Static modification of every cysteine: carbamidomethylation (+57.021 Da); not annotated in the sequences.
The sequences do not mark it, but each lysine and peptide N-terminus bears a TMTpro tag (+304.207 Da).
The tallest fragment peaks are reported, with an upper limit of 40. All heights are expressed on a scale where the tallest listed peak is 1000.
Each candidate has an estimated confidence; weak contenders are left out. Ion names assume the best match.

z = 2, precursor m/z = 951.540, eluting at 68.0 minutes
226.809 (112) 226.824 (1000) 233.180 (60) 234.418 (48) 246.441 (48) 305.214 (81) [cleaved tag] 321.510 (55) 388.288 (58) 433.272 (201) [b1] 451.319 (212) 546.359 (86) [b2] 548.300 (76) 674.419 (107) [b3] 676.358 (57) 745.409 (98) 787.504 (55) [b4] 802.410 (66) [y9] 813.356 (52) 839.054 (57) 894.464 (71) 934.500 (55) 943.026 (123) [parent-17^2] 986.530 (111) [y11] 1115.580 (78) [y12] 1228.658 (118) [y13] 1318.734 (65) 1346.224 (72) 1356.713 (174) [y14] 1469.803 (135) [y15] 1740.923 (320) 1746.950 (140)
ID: QIQIEAIAVGNGTAGR
Conf.: 90%
Alternative assignments: none
Modified residues: only the fixed ones
Explained intensity: 33%
Bond coverage: 6 of 15
Protein match: S1 motif domain-containing protein (Bd0954, Q6MPA5)
Measured neutral mass: 1901.065 Da

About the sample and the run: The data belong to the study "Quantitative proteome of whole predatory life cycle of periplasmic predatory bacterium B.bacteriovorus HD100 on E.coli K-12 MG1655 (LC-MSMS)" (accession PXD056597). Material from Bdellovibrio bacteriovorus HD100 was analysed. Sample conditions: strain: HD100 and K-12 MG1655; material: cell pellet; genotype: wild type; medium: Ca/HEPES buffer. Proteins were proteolysed with trypsin. Source instrument: Orbitrap Fusion Lumos.